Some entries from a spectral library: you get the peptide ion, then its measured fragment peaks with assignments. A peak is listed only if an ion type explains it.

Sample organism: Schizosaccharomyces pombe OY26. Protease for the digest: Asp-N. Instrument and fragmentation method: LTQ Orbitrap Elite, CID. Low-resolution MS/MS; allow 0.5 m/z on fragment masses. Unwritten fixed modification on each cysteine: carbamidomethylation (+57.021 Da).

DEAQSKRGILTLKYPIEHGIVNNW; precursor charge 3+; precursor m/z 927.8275
802.91;1.00 "b(14)^2+"
1175.21;0.99 "b(21)^2+"
1125.94;0.97 "b(20)^2+ or y(19)^2+"
721.06;0.89 "b(13)^2+"
1041.01;0.66 "b(18)^2+"
1178.52;0.64 "y(10)"
854.46;0.58 "b(8)-H2O"
972.53;0.51 "b(17)^2+"
1179.55;0.47 "y(10) isotope"
1341.63;0.35 "y(11)"
1342.51;0.30 "y(11) isotope"
713.33;0.30 "b(19)^3+"
656.94;0.30 "b(12)^2+"
1232.41;0.29 "b(22)^2+"
1098.59;0.23 "b(10)"
1069.33;0.22 "b(19)^2+"
839.32;0.22 "y(7)"
846.63;0.18 "y(22)^3+"
1181.54;0.13 "b(11)-H2O"
985.40;0.12 "b(9)"
840.39;0.12 "y(7) isotope"
1312.62;0.12 "b(12)"
872.34;0.10 "b(8)"
1313.72;0.09 "b(12) isotope"
Confidence: 0.99

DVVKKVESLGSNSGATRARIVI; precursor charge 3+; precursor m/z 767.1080
865.72;1.00 "y(17)^2+"
929.57;0.57 "y(18)^2+"
662.95;0.18 "y(19)^3+"
651.52;0.14 "y(13)^2+ or b(6)-H2O"
696.23;0.13 "y(20)^3+"
708.37;0.10 "y(14)^2+"
620.27;0.09 "y(18)^3+ or b(12)-H2O^2+"
1043.73;0.07 "y(10)"
669.40;0.04 "b(6)"
579.56;0.02 "y(11)^2+"
798.50;0.02 "b(7)"
670.57;0.02 "b(6) isotope"
Confidence: 0.99